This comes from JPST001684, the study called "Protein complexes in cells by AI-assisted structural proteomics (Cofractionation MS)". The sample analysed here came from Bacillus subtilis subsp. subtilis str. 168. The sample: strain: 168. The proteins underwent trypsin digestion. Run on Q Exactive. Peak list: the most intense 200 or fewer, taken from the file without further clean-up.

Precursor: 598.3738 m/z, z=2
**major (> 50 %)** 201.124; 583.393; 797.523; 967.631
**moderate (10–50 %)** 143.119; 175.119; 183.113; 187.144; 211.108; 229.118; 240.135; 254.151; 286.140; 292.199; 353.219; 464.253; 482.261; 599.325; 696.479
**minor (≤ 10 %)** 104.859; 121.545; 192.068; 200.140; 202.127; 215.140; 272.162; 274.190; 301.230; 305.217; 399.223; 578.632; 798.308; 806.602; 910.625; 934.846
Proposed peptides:
1. Q(deam)VGLTLPLVVR | very strong
Modifications: deamidation on Q1
Chemical formula: C55H98N14O15
Precursor error: -0.5 ppm
Matched intensity: 78%
Cleavages seen: 7 of 10
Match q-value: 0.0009
Taxon: Bacillus subtilis
Fragment annotation: 175.119 = y1 +R; 274.190 = y2 +V; 583.393 = y5 +PLV; 292.199 = y5 2+; 696.479 = y6 +L; 797.523 = y7 +T; 967.631 = y9 +GL; 229.118 = b2 +Q(deam)V; 286.140 = b3 +G; 399.223 = b4 +L; 211.108 = b2-H2O; 482.261 = b5-H2O; 201.124 = a2; 187.144 = internal LT-CO; 215.140 = internal LT; 254.151 = internal GLT-H2O; 272.162 = internal GLT; 202.127 = a2 isotope